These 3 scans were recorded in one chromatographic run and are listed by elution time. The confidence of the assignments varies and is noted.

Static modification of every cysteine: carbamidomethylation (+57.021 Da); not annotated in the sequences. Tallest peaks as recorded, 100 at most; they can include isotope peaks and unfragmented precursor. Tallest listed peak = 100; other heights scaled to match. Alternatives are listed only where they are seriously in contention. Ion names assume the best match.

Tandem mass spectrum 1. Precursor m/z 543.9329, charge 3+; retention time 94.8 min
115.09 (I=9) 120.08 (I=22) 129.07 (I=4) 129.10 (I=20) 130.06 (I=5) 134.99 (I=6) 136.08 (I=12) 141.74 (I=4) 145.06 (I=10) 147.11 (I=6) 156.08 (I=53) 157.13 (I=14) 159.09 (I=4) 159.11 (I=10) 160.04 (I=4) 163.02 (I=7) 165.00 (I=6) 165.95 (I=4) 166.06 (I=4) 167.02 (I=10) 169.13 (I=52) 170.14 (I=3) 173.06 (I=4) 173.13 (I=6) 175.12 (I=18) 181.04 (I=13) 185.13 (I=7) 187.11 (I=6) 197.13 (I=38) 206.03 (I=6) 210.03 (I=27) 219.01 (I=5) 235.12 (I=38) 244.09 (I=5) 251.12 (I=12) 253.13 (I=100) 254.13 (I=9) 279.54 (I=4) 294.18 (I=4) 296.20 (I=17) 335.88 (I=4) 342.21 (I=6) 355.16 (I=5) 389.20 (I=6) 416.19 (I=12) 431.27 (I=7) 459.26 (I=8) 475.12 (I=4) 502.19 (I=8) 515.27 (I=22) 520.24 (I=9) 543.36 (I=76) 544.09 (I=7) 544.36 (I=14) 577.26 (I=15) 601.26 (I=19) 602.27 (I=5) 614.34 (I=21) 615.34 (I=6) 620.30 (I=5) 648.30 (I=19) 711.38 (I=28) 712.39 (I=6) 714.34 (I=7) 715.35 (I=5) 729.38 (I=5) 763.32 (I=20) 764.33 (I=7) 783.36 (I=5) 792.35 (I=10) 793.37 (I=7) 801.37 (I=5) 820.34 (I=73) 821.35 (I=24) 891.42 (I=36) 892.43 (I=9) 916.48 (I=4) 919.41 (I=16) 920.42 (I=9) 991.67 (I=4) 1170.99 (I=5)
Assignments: 129.07 internal-GA, 136.08 imm(Y), 145.06 internal-N(+0.98)G-28, 156.08 y_1, 169.13 internal-VP-28, 170.14 internal-VP-28+i, 173.06 internal-N(+0.98)G, 197.13 internal-VP, 235.12 y_2-18, 244.09 internal-GAN(+0.98), 253.13 y_2, 254.13 y_2+i, 296.20 internal-VPV, 389.20 b_3, 416.19 y_3, 459.26 internal-PVVY, 515.27 y_4, 520.24 b_4, 577.26 b_5, 620.30 a_6, 648.30 b_6, 711.38 y_6, 712.39 y_6+i, 763.32 b_7, 764.33 b_7+i, 792.35 a_8, 820.34 b_8, 821.35 b_8+i, 891.42 a_9, 892.43 a_9+i, 919.41 b_9, 920.42 b_9+i
Best candidate: RTMMGAN(+0.98)GVPVVYPH - 99%
Modified residues: deamidation on N7
Formula: C71H112N20O20S2
Intensity explained: 59%
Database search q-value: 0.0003
Observed mass: 1628.777 Da

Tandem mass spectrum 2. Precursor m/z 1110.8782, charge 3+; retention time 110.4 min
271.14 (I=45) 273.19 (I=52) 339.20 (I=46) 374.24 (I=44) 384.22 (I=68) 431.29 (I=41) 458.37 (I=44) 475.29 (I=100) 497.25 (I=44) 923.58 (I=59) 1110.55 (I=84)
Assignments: 271.14 internal-AAQ, 374.24 y_3, 384.22 b_4, 475.29 y_4, 923.58 y_8
Best candidate: IAAQYMTGQHRPDFTPGMMTGDHVVITNIK via the M+1 peak - 55%
Observed mass: 3329.613 Da (M+1 peak)

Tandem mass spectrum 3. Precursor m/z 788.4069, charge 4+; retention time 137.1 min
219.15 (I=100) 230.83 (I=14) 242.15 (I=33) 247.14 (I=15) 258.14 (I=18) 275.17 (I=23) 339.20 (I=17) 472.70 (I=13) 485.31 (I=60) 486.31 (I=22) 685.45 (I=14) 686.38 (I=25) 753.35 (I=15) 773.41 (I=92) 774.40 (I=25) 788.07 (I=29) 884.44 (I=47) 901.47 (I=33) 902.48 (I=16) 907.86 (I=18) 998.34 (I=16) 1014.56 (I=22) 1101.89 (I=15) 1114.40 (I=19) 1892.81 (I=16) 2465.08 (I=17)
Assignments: 219.15 a_2, 242.15 internal-LQ, 247.14 b_2, 258.14 y_2-17, 275.17 y_2, 339.20 internal-PIQ, 485.31 y_4, 486.31 y_4+i, 686.38 y_6, 753.35 internal-PPWEKD, 773.41 y_7, 884.44 y_8-17, 901.47 y_8, 902.48 y_8+i, 1014.56 y_9
Best candidate: FVPPWEKDGKTAEEFFGGILQSSNPIQK via the M+1 peak - 90%
Modified residues: none
Formula: C146H217N35O43
Intensity explained: 73%
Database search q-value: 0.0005
Observed mass: 3149.598 Da (M+1 peak)

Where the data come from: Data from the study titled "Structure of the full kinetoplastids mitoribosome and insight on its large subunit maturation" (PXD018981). Species listed for the study: Leishmania tarentolae and Trypanosoma cruzi cruzi. The protein sample was treated with trypsin for digestion. Fragment spectra were generated by HCD and measured on Q Exactive.